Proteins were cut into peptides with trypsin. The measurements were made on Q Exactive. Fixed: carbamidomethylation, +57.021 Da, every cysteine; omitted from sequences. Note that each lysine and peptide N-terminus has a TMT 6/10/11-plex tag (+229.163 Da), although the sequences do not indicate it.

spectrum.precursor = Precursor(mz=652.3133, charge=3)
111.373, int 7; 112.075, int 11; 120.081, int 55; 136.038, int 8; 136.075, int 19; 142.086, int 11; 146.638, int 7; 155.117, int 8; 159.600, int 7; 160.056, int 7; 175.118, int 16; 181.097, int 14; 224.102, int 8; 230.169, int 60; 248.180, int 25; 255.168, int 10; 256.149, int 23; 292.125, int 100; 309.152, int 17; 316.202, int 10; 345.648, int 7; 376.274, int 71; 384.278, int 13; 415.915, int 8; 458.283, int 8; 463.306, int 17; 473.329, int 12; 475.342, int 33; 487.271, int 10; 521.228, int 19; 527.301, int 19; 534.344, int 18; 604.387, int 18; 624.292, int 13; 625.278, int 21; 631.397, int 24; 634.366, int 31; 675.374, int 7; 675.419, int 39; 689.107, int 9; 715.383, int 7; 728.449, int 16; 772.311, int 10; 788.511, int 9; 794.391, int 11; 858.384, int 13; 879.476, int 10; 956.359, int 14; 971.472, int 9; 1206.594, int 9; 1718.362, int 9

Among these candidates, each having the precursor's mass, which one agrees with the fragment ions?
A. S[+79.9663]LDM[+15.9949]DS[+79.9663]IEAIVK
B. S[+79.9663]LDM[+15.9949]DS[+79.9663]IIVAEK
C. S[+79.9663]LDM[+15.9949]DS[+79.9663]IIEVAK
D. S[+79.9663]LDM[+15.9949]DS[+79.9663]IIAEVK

D fits best. In terms of matched b and y ions, the counts are 5 for A, 5 for B, 5 for C and 7 for D.

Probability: 0.99
Peak assignments: 376.274 y1+, 475.342 y2+, 604.387 y3+, 675.419 y4+, 788.511 y5+, 625.278 b3+, 772.311 b4+, 527.301 b3-H3PO4+, 956.359 b6-H3PO4+, 230.169 cleaved tag